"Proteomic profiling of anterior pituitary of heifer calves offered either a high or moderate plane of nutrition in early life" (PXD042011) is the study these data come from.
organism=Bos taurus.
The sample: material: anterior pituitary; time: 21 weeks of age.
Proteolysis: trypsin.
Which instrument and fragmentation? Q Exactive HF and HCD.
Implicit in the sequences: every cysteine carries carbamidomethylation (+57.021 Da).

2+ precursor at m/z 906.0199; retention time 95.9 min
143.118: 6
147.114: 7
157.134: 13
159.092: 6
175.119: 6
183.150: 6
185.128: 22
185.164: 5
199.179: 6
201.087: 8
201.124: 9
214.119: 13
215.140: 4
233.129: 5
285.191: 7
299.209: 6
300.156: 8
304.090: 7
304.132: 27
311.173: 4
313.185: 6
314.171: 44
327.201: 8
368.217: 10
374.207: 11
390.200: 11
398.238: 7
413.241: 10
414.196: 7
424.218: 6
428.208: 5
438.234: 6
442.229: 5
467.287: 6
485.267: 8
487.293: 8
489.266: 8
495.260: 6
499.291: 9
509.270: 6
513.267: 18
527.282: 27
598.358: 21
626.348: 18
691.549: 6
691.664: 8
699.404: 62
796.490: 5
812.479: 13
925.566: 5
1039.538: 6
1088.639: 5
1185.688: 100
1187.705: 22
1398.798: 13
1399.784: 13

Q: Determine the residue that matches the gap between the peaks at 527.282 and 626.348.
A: With a residue mass of 99.068, valine (V) matches the gap of 99.066.

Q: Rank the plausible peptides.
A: IAEVGGVPYLLPLVNEK
Estimated probability: 0.99

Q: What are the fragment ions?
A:
  147.114 y1
  157.134 a2
  185.128 b2
  201.087 int AE
  214.119 int VN
  300.156 int AEV
  311.173 int GGVP
  313.185 int VGGV
  314.171 b3
  327.201 int LVN
  374.207 int PYL
  390.200 y3
  413.241 b4
  487.293 int PYLL
  489.266 y4
  499.291 a6
  509.270 b6-H2O
  527.282 b6
  598.358 a7
  626.348 b7
  699.404 y6
  812.479 y7
  925.566 y8
  1088.639 y9
  1185.688 y10
  1398.798 y13

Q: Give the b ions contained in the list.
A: b2, b3, b4, b6 and b7.

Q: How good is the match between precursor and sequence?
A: Referenced to the computed m/z of 906.0193, the error is +0.7 ppm.

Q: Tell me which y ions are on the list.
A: y1, y3, y4, y6, y7, y8, y9, y10 and y13.